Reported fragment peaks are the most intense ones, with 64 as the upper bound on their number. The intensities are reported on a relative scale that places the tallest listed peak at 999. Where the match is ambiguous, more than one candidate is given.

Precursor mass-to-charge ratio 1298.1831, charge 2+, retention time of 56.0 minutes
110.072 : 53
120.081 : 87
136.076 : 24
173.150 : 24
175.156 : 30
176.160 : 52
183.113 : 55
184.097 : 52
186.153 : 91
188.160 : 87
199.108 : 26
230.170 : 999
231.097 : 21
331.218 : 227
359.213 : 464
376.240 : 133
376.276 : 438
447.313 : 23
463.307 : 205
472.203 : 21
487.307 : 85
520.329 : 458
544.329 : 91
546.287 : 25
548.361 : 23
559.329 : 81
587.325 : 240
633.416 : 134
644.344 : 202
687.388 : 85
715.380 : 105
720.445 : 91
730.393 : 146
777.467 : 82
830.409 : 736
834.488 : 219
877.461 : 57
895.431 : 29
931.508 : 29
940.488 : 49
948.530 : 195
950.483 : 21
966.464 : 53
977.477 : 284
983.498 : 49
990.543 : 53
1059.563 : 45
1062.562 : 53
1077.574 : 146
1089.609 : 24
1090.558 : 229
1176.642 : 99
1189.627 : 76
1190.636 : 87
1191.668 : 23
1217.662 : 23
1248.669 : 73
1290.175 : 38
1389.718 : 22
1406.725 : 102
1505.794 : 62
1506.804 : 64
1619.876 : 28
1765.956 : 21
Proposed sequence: (+229.16)-EK(+100.02)GADFLVTEVENGGSLGSK(+229.16), probability 90%
Mods: a TMT 6/10/11-plex tag on the N-terminus, succinylation on K2 and a TMT 6/10/11-plex tag on K20; Calculated monoisotopic mass: 2594.3481 Da; Mass error: +1.4 ppm; Explained intensity: 80%; Protein: Pyruvate kinase PKM (Pkm, P52480); Organism: Mus musculus; Neutral mass: 2594.352 Da
Peaks accounted for:
120.081: F immonium
230.170: tag ion
231.097: int TE
331.218: a1
359.213: b1
376.276: y1
463.307: y2
472.203: int K(+100.02)GAD
520.329: y3
559.329: a2
587.325: b2
633.416: y4
644.344: b3
687.388: a4
715.380: b4
720.445: y5
777.467: y6
830.409: b5
834.488: y7
931.508: y8-NH3
948.530: y8
977.477: b6
1059.563: y9-H2O
1062.562: a7
1077.574: y9
1090.558: b7
1176.642: y10
1189.627: b8
1190.636: b8 iso1
1406.725: y12
1505.794: y13
1506.804: y13 iso1
1765.956: y15

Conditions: The origin of the sample is Mus musculus. The protein sample was treated with trypsin for digestion. The mass spectrometer used was Q Exactive, with HCD as the fragmentation method.